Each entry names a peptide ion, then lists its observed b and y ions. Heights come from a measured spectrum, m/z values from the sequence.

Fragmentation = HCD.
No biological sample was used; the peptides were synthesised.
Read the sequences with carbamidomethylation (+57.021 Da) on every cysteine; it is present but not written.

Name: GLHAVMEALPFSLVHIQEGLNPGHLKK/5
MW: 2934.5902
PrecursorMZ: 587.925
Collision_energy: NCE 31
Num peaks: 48
147.113 8 y1
171.113 2 b2
263.179 2 y4²⁺
275.208 7 y2
308.172 10 b3
340.216 17 y6²⁺
369.684 5 b7²⁺
379.209 17 b4
388.292 5 y3
397.238 6 y7²⁺
405.202 21 b8²⁺
453.780 1 y8²⁺
478.277 21 b5
482.290 3 y9²⁺
490.944 1 y13³⁺
523.967 1 y14³⁺
525.351 4 y4
546.812 2 y10²⁺
561.662 2 y15³⁺
582.372 3 y5
590.672 16 y16³⁺
609.318 11 b6
610.841 4 y11²⁺
639.695 16 y17³⁺
667.383 8 y12²⁺
672.046 100 y18³⁺
677.356 1 b19³⁺
679.425 27 y6
709.741 1 y19³⁺
735.912 15 y13²⁺
738.360 24 b7
776.434 3 y21³⁺
785.447 7 y14²⁺
793.468 10 y7
809.397 79 b8
841.989 5 y15²⁺
885.505 31 y16²⁺
906.552 1 y8
922.482 14 b9
922.498 14 b17²⁺
922.502 14 y25³⁺
959.039 18 y17²⁺
963.573 5 y9
1007.565 1 y18²⁺
1092.616 5 y10
1220.675 3 y11
1333.759 2 y12
1470.818 1 y13

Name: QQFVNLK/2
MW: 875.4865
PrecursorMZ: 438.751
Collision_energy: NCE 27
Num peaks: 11
147.113 29 y1
257.124 6 b2
260.197 23 y2
310.692 12 y5²⁺
374.240 65 y3
404.193 1 b3
473.308 46 y4
617.304 1 b5
620.377 100 y5
730.388 4 b6
748.435 6 y6

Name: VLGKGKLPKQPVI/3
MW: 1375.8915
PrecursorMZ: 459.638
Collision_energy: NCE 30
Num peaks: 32
132.102 100 y1
213.160 64 b2
231.170 12 y2
270.181 5 b3
292.200 1 b6²⁺
328.223 34 y3
341.218 24 y6²⁺
348.742 17 b7²⁺
397.268 2 b8²⁺
397.760 2 y7²⁺
398.276 6 b4
455.298 5 b5
456.282 4 y4
461.316 22 b9²⁺
490.319 2 y9²⁺
525.345 91 b10²⁺
554.366 4 y10²⁺
573.872 70 b11²⁺
582.877 56 y11²⁺
583.393 45 b6
584.377 6 y5
623.406 55 b12²⁺
639.419 30 y12²⁺
681.429 30 y6
696.477 12 b7
793.529 1 b8
794.513 4 y7
921.624 1 b9
922.608 2 y8
979.630 3 y9
1049.683 3 b10
1146.736 1 b11

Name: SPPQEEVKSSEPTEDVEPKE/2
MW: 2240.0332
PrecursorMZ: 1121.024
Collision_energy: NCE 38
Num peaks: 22
148.060 2 y1
185.092 42 b2
276.155 58 y2
282.145 10 b3
373.208 100 y3
410.203 11 b4
502.251 6 y4
539.246 10 b5
601.319 6 y5
668.289 20 b6
716.346 7 y6
767.357 18 b7
845.389 3 y7
895.452 5 b8
946.436 3 y8
982.484 6 b9
1043.489 21 y9
1069.516 4 b10
1198.559 7 b11
1259.564 3 y11
1346.596 3 y12
1474.691 4 y13

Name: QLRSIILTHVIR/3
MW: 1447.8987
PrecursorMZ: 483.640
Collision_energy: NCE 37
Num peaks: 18
175.119 58 y1
242.150 11 b2
262.669 45 y4²⁺
288.203 28 y2
299.687 4 b5²⁺
313.193 14 y5²⁺
387.271 75 y3
398.251 14 b3
485.283 22 b4
524.330 68 y4
581.359 22 b10²⁺
598.367 100 b5
625.378 68 y5
711.451 70 b6
738.462 35 y6
824.535 14 b7
851.546 3 y7
925.583 13 b8